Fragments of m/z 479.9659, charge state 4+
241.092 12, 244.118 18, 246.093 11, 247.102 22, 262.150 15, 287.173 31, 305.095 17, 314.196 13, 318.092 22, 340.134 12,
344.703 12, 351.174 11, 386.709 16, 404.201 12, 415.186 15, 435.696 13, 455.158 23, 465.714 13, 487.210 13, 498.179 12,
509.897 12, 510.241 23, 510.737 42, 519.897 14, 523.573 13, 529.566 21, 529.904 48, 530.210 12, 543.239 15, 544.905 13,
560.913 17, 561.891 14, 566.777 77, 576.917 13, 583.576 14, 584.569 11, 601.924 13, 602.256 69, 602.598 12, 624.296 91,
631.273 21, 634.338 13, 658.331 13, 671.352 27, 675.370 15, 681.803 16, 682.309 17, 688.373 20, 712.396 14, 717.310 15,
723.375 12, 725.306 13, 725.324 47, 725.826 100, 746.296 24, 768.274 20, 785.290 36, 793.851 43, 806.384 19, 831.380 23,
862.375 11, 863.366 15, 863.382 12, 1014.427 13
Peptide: IGC[Carbamidomethyl]HSDDLGNC[Carbamidomethyl]DELRR
Conf.: 99%
Modifications: carbamidomethylation on C3 and carbamidomethylation on C11 | Calculated mass: 1915.8265 Da | Matched intensity: 38% | Backbone bonds with an ion: 9 of 15 | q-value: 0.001 | Precursor neutral mass: 1915.834 Da | Order not fixed by the main ion series: G2-C3, G9-C11, E13-R16
Fragment ions: 287.17 y4(2+); 688.37 y5; 510.24 y8(2+); 566.78 y9(2+); 624.30 y10(2+); 681.80 y11(2+); 725.32 y12(2+); 793.85 y13(2+); 529.57 y13(3+); 601.92 y15(3+); 785.29 b7; 314.20 y2-17; 671.35 y5-17; 831.38 y6-17; 863.37 b15-17(2+); 318.09 internal SDD; 682.31 y11(2+)+i

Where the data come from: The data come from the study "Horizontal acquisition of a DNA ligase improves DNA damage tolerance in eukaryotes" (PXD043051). The sample originates from Adineta vaga. Experimental condition: material: whole animal soluble protein extract. Digestion was done with trypsin. Mass spectrometer: timsTOF Pro.